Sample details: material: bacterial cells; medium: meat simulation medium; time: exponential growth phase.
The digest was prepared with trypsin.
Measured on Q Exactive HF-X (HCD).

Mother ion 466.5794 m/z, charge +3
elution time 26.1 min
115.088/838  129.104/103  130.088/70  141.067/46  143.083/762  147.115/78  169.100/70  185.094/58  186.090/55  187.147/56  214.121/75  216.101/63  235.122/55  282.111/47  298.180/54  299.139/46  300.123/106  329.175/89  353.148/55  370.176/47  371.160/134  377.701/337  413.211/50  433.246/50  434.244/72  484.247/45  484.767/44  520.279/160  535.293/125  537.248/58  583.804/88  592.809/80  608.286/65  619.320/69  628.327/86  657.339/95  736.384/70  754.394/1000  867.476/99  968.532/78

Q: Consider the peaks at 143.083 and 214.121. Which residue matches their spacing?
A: The spacing comes out at 71.038. That corresponds to alanine (A), residue mass 71.037.

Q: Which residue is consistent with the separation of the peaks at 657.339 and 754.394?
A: Gap: 97.055 | Match: proline (P) | Residue mass: 97.053

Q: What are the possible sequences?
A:
1. AAAN[+0.9840]TTLPHSSGAAK 99%

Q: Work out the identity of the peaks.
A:
| m/z | ion |
|---|---|
| 147.115 | y(1) |
| 433.246 | y(5) |
| 520.279 | y(6) |
| 657.339 | y(7) |
| 329.175 | y(7)^2 |
| 754.394 | y(8) |
| 377.701 | y(8)^2 |
| 867.476 | y(9) |
| 434.244 | y(9)^2 |
| 968.532 | y(10) |
| 484.767 | y(10)^2 |
| 535.293 | y(11)^2 |
| 592.809 | y(12)^2 |
| 628.327 | y(13)^2 |
| 143.083 | b(2) |
| 214.121 | b(3) |
| 129.104 | y(1)-H2O |
| 130.088 | y(1)-NH3 |
| 736.384 | y(8)-H2O |
| 583.804 | y(12)-H2O^2 |
| 619.320 | y(13)-H2O^2 |
| 115.088 | a(2) |
| 216.101 | int. SGA |
| 235.122 | int. PH |
| 537.248 | int. PHSSGA |

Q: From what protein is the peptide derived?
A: Glyceraldehyde-3-phosphate dehydrogenase (gap, A0AB35FY40, Leuconostoc gelidum), residues 206 to 220; number of other genes with the same peptide: 1.

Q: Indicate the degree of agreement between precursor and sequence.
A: Using the theoretical m/z of 466.5722, one obtains an error of +15.5 ppm.

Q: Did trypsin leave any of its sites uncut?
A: No missed sites.

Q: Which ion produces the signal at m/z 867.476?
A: The peak at m/z 867.476 belongs to y(9), i.e. the last 9 residues (LPHSSGAAK), charge 1+.